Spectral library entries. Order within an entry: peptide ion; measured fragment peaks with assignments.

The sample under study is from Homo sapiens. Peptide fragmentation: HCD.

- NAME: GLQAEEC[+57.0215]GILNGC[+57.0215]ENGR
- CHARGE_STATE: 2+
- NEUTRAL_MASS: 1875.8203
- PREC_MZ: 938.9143
Product m/z | rel_int | annotation
143.118 | 42 | a2
171.113 | 34 | b2
175.119 | 19 | y1
185.128 | 11 | 
200.103 | 16 | int. QA
201.086 | 8 | int. AE
232.140 | 21 | y2
242.150 | 9 | int. LQ
244.093 | 17 | int. EN
299.171 | 65 | b3
312.119 | 7 | 
329.146 | 13 | int. QAE
337.151 | 15 | 
343.162 | 16 | 
346.182 | 23 | y3
365.219 | 21 | 
369.140 | 7 | 
370.208 | 26 | b4
390.175 | 8 | 
436.219 | 11 | 
444.210 | 7 | 
445.211 | 7 | 
454.229 | 8 | 
475.228 | 17 | y4
481.240 | 7 | b5-H2O
489.245 | 7 | 
495.264 | 10 | 
499.253 | 12 | b5
555.237 | 10 | 
556.243 | 14 | 
574.253 | 7 | 
595.308 | 13 | 
596.313 | 20 | 
628.294 | 10 | b6
635.258 | 11 | y5
692.277 | 57 | y6
695.375 | 9 | 
721.320 | 10 | 
764.357 | 18 | 
788.323 | 8 | b7
789.298 | 13 | y7-NH3
792.357 | 8 | 
806.320 | 86 | y7
844.863 | 11 | y15-H2O^2
902.374 | 12 | y8-NH3
919.404 | 100 | y8
921.439 | 21 | 
922.469 | 14 | 
930.412 | 7 | parent-NH3^2
949.437 | 8 | 
1032.493 | 19 | y9
1046.482 | 24 | 
1072.488 | 9 | y10-NH3
1089.510 | 63 | y10
1151.500 | 11 | 
1232.513 | 9 | y11-NH3
1249.541 | 65 | y11
1360.574 | 7 | y12-H2O
1361.570 | 10 | y12-H2O iso1
1378.582 | 58 | y12
1489.620 | 7 | y13-H2O
1490.604 | 7 | y13-NH3
1507.618 | 34 | y13
1578.658 | 34 | y14
Est. probability: 0.99